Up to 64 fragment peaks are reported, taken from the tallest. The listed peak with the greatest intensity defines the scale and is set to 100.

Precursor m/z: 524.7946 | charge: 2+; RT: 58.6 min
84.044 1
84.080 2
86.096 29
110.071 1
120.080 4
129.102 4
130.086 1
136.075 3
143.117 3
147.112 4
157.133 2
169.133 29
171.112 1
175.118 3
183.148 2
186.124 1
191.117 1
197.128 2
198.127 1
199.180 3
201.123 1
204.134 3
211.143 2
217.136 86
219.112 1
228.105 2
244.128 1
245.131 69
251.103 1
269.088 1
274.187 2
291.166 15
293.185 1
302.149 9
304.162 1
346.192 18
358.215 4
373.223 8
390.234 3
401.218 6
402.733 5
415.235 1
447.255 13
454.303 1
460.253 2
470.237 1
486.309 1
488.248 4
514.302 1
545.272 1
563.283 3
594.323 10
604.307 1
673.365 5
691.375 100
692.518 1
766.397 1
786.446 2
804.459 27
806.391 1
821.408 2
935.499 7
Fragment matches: 691.375: y7, 217.136: a2, 245.131: b2, 86.096: immonium L/I, 804.459: y8, 346.192: y7^2, 291.166: y3, 447.255: y5, 594.323: y6, 302.149: internal-PFG, 935.499: y9, 401.218: internal-PFGV, 402.733: y8^2, 673.365: y7-H2O, 488.248: internal-PFGVS, 120.080: immonium F, 129.102: y1-H2O, 358.215: b3, 147.112: y1, 204.134: y2, 390.234: y4, 84.080: immonium K-NH3, 183.148: internal-IP-CO, 786.446: y8-H2O, 211.143: internal-IP, 545.272: internal-PFGVSG, 130.086: y1-NH3, 186.124: y2-H2O, 304.162: internal-FGV, 244.128: internal-GVS, 415.235: internal-IPFG
Top candidate: IMIPFGVSGK
Chance of being right: 99%
Not ruled out: none
PTMs: none
Theoretical neutral mass: 1047.5787 Da
Mass error: -3.9 ppm
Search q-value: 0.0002
Protein match: A-type ATP synthase subunit A (atpA, Q6LYE7)
Residues the ladder does not order: none

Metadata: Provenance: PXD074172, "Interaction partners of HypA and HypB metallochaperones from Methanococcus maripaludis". Sample source (organism): Methanococcus maripaludis. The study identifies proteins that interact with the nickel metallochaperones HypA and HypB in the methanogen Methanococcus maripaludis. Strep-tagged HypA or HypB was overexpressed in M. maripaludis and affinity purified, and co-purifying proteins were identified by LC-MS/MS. The sample: material: Strep-Tactin affinity-purified protein complexes. Proteins were cut into peptides with trypsin. The spectra were recorded on Orbitrap Fusion Lumos.